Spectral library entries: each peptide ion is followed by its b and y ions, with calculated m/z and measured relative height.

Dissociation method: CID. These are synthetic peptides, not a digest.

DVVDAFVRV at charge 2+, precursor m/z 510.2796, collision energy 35
215.1026 : 22 "b2+"
274.1874 : 15 "y2+"
314.1711 : 12 "b3+"
373.2558 : 12 "y3+"
403.2320 : 16 "y7++"
429.1980 : 7 "b4+"
451.7402 : 100 "b8++"
452.7662 : 6 "y8++"
500.2351 : 10 "b5+"
520.3242 : 18 "y4+"
591.3613 : 10 "y5+"
647.3035 : 9 "b6+"
706.3882 : 35 "y6+"
746.3719 : 12 "b7+"
805.4567 : 44 "y7+"
902.4730 : 18 "b8+"

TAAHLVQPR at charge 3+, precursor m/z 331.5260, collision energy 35
136.5895 : 1 "y2++"
173.0921 : 9 "b2+"
175.1190 : 3 "y1+"
191.0977 : 2 "b4++"
247.6397 : 1 "b5++"
272.1717 : 9 "y2+"
297.1739 : 4 "b6++"
306.6950 : 2 "y5++"
361.2032 : 3 "b7++"
375.2245 : 5 "y6++"
381.1881 : 3 "b4+"
400.2303 : 11 "y3+"
410.7430 : 100 "y7++"
446.2616 : 40 "y8++"
494.2722 : 1 "b5+"
499.2987 : 4 "y4+"
612.3828 : 4 "y5+"

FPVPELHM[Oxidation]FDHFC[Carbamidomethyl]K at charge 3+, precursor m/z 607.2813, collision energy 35
245.1284 : 6 "b2+"
344.1969 : 7 "b3+"
410.7213 : 1 "b7++"
454.2119 : 1 "y3+"
484.2390 : 1 "b8++"
500.7044 : 5 "y7++"
569.2339 : 1 "y8++"
570.2922 : 8 "b5+"
591.2708 : 7 "y4+"
625.7759 : 6 "y9++"
683.3763 : 2 "b6+"
690.2972 : 2 "y10++"
738.8235 : 100 "y11++"
757.3503 : 3 "b12++"
788.3578 : 31 "y12++"
820.4352 : 2 "b7+"
837.3656 : 14 "b13++"
853.3661 : 2 "y6+"
1000.4016 : 1 "y7+"

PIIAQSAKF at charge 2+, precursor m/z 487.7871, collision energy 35
166.0863 : 7 "y1+"
211.1441 : 43 "b2+"
294.1812 : 8 "y2+"
324.2282 : 18 "b3+"
365.2183 : 7 "y3+"
382.7187 : 1 "y7++"
395.2653 : 8 "b4+"
405.2476 : 9 "b8++"
452.2504 : 9 "y4+"
523.3239 : 7 "b5+"
580.3090 : 10 "y5+"
610.3559 : 3 "b6+"
651.3461 : 40 "y6+"
681.3930 : 19 "b7+"
764.4301 : 100 "y7+"
809.4880 : 13 "b8+"
877.5142 : 7 "y8+"

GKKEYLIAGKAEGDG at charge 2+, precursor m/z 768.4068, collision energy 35
314.2187 : 3 "b3+"
443.2613 : 7 "b4+"
448.1674 : 5 "y5+"
544.8268 : 1 "b10++"
576.2624 : 5 "y6+"
580.3453 : 6 "b11++"
606.3246 : 10 "b5+"
611.8011 : 1 "y12++"
633.2839 : 32 "y7+"
644.8666 : 48 "b12++"
673.3774 : 10 "b13++"
675.8486 : 33 "y13++"
704.3210 : 52 "y8+"
719.4086 : 22 "b6+"
730.8908 : 100 "b14++"
739.8961 : 4 "y14++"
817.4050 : 30 "y9+"
832.4927 : 37 "b7+"
903.5298 : 33 "b8+"
930.4891 : 13 "y10+"
960.5513 : 4 "b9+"
1088.6462 : 11 "b10+"
1093.5524 : 18 "y11+"
1159.6833 : 7 "b11+"
1222.5950 : 10 "y12+"
1288.7260 : 1 "b12+"
1350.6899 : 3 "y13+"

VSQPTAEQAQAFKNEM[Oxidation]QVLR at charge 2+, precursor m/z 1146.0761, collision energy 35
662.3654 : 10 "y5+"
791.4080 : 5 "y6+"
841.4050 : 25 "b8+"
889.9464 : 10 "y15++"
905.4509 : 25 "y7+"
912.4421 : 5 "b9+"
988.9966 : 100 "y17++"
1033.5459 : 20 "y8+"
1040.5007 : 5 "b10+"
1096.5419 : 15 "y19++"
1111.5378 : 10 "b11+"
1180.6143 : 20 "y9+"
1251.6514 : 25 "y10+"
1258.6062 : 5 "b12+"
1379.7100 : 15 "y11+"
1386.7012 : 15 "b13+"
1450.7471 : 15 "y12+"
1578.8057 : 15 "y13+"
1629.7867 : 10 "b15+"
1707.8483 : 10 "y14+"

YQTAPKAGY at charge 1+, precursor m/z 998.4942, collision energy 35
292.1292 : 1 "b2+"
438.2347 : 4 "y4+"
464.2140 : 2 "b4+"
535.2875 : 100 "y5+"
606.3246 : 11 "y6+"
689.3617 : 6 "b6+"
707.3723 : 18 "y7+"
760.3988 : 36 "b7+"
817.4203 : 19 "b8+"
835.4308 : 2 "y8+"